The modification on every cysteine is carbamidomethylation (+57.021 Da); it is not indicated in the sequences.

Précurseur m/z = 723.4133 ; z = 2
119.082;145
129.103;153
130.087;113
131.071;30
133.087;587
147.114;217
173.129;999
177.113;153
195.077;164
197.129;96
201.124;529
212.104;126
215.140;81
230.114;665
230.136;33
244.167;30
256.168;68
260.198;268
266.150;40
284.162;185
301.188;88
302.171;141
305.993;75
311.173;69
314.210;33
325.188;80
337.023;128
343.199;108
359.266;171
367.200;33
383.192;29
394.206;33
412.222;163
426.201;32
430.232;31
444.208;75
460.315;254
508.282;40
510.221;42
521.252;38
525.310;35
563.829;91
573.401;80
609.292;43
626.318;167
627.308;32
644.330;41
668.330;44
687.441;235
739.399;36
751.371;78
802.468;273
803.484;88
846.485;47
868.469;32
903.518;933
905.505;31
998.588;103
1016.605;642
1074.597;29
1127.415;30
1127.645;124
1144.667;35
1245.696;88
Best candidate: SLTQLTDNLTVLK
Conf.: high, 99%
Chemical formula: C63H112N16O22
Precursor mass error: -1.1 ppm
Source protein: E3 ubiquitin-protein ligase TRIM32 (TRIM32, Q13049)
Protein positions: 72-84
Neutral mass: 1444.812 Da
Ions assigned:
| m/z | ion |
|---|---|
| 129.103 | y1-H2O |
| 130.087 | y1-NH3 |
| 147.114 | y1 |
| 173.129 | a2 |
| 197.129 | LT-H2O internal |
| 201.124 | b2 |
| 212.104 | TQ-H2O internal |
| 215.140 | LT internal |
| 230.114 | TQ internal |
| 260.198 | y2 |
| 284.162 | b3-H2O |
| 302.171 | b3 |
| 314.210 | LTV internal |
| 325.188 | LTQ-H2O internal |
| 343.199 | LTQ internal |
| 359.266 | y3 |
| 412.222 | b4-H2O |
| 430.232 | b4 |
| 444.208 | LTDN internal |
| 460.315 | y4 |
| 525.310 | b5-H2O |
| 563.829 | y10-H2O^2+ |
| 573.401 | y5 |
| 687.441 | y6 |
| 802.468 | y7 |
| 903.518 | y8 |
| 998.588 | y9-H2O |
| 1016.605 | y9 |
| 1127.645 | y10-NH3 |
| 1144.667 | y10 |
| 1245.696 | y11 |

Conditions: The sample comes from Homo sapiens. Fragmentation technique: HCD.